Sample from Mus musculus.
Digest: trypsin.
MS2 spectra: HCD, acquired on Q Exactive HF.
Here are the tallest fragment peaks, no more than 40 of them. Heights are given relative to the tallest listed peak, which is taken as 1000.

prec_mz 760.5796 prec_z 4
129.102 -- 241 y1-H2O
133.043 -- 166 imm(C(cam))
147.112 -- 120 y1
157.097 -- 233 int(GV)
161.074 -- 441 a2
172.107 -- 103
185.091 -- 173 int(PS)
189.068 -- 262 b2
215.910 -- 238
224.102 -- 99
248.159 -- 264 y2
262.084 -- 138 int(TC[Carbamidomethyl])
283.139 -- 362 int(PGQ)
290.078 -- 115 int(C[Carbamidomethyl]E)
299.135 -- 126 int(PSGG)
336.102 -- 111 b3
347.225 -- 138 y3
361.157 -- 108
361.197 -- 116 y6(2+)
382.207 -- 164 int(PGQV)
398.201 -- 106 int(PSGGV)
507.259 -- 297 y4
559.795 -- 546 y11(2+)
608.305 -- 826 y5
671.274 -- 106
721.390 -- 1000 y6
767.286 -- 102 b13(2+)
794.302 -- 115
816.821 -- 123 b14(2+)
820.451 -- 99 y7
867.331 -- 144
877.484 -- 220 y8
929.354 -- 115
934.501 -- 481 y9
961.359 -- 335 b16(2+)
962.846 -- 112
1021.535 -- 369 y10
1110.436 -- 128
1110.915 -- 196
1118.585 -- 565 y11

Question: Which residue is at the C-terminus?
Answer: Lysine, i.e. K.

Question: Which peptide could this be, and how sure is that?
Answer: GMM[Oxidation]C[Carbamidomethyl]QDHSC[Carbamidomethyl]KPGQVC[Carbamidomethyl]EPSGGVLTC[Carbamidomethyl]VTK
How sure: good, 90%
Next best: GM[Oxidation]MC[Carbamidomethyl]QDHSC[Carbamidomethyl]KPGQVC[Carbamidomethyl]EPSGGVLTC[Carbamidomethyl]VTK (speculative, 5%)

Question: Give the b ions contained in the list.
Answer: b2, b3, b13, b14 and b16.

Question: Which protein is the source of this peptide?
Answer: Mucin-2 (Fcgbp, E9Q9C6), residues 1196 to 1222 (not unique: other genes encoding it, 1).